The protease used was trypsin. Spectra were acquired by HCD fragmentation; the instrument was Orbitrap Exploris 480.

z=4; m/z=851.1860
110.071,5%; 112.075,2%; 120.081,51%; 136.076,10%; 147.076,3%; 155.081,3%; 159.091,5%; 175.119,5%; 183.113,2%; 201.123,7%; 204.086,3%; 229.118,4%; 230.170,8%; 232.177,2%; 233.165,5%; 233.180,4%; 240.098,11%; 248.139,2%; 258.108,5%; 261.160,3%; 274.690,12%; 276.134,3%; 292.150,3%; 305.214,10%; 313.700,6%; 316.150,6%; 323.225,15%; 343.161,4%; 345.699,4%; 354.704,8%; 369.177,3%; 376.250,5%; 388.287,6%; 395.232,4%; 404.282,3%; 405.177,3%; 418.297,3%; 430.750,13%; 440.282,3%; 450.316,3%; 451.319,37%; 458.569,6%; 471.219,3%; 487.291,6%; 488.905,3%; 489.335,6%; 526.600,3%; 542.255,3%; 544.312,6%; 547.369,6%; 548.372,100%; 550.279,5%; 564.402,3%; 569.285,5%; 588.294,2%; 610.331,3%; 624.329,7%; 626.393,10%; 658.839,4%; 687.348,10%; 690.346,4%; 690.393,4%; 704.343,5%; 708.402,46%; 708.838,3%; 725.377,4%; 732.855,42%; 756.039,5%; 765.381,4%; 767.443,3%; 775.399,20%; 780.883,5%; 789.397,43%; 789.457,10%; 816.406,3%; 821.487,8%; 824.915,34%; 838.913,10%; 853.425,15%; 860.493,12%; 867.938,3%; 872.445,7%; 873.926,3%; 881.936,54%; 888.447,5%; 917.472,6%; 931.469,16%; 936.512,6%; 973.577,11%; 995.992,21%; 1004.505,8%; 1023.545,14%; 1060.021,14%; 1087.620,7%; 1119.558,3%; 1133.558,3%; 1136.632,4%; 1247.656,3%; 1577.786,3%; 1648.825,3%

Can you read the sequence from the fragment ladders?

In neutral form, the 4+ precursor at m/z 851.1860 has a mass of 3400.715 Da.

The y series is read from the C-terminus and starts from water plus a proton (19.018):
y1 451.319: +432.301 = K(+304.21)
y2 548.372: +97.053 = P
y3 708.402: +160.030 = C(+57.02)
y4 821.487: +113.085 = L/I
y5 936.512: +115.025 = D
y6 1023.545: +87.033 = S
y7 1136.632: +113.087 = L/I
From the last y ion to the whole peptide (MH+): 2265.09 = unidentified residues

Stepping through the b ions from the N-terminus, beginning from a proton (1.007):
b1 376.250: +375.243 = A with the terminal +304.21
b2 489.335: +113.085 = L/I
b3 626.393: +137.058 = H
b4 789.457: +163.064 = Y
b5 860.493: +71.036 = A
b6 973.577: +113.084 = L/I
b7 1087.620: +114.043 = N
b8 1247.656: +160.036 = C(+57.02)
b ion 1577.786: +330.130 = unidentified residues
b ion 1648.825: +71.039 = A

From b 1648.825, y 1136.632 and the neutral mass: 617.27 = unidentified residues

Sequence with mass gaps: [TMTpro]-ALHYALNC[Carbamidomethyl][330.130]A[617.27]LSDLC[Carbamidomethyl]PK[TMTpro]. I and L are not distinguished.

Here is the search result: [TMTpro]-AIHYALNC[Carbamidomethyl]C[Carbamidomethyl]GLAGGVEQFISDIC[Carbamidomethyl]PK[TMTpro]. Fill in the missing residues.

- C[Carbamidomethyl]GL: calculated 330.136, observed 330.130
- GGVEQF: calculated 617.281, observed 617.27
Calculated mass 3400.723 Da; observed 3400.715 Da.

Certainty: very high, 99%
Annotated peaks: 548.372 [y2], 881.936 [b14++], 120.081 [imm F], 708.402 [y3], 789.397 [b11++], 732.855 [b10++], 451.319 [y1], 824.915 [b12++], 995.992 [b16++], 931.469 [b15++], 853.425 [b13++], 1060.021 [b17++], 1023.545 [y6], 430.750 [b5++], 274.690 [y2++], 860.493 [b5], 240.098 [internal EQ-H2O], 973.577 [b6], 305.214 [intact tag], 789.457 [b4], 136.076 [imm Y], 626.393 [b3], 821.487 [y4], 354.704 [y3++], 201.123 [internal IS], 624.329 [b8++], 1087.620 [b7], 487.291 [b6++], 936.512 [y5], 313.700 [b3++], 489.335 [b2], 544.312 [b7++], 316.150 [internal ISD], 704.343 [b9++], 780.883 [b11-NH3++], 233.165 [internal FI-CO], 258.108 [internal EQ], 376.250 [b1], 110.071 [imm H], 690.393 [y3-H2O], 395.232 [b4++], 343.161 [internal GGVE], 229.118 [internal VE], 1136.632 [y7], 276.134 [internal QF], 261.160 [internal FI], 1577.786 [b11], 1247.656 [b8], 816.406 [b12-NH3++], 1648.825 [b12], 1133.558 [b18++], 405.177 [internal EQF], 183.113 [internal IS-H2O], 248.139 [internal QF-CO]